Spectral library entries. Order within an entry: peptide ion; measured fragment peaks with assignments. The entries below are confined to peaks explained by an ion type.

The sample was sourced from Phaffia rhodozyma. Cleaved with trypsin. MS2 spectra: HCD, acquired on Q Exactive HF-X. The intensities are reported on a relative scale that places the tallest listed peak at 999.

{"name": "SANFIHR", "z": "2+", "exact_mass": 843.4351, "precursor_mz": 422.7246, "mass": [110.0714, 120.0809, 131.0815, 158.0925, 159.0763, 175.1189, 273.1187, 312.1774, 343.6896, 379.2101, 425.2616, 572.3295, 669.3453, 686.3728], "I": [212, 346, 765, 105, 446, 999, 155, 463, 168, 112, 494, 555, 162, 799], "ann": ["imm H", "imm F", "a2", "y1-NH3", "b2", "y1", "b3", "y2", "y5^2", "y6^2", "y3", "y4", "y5-NH3", "y5"]}
Reliability: secure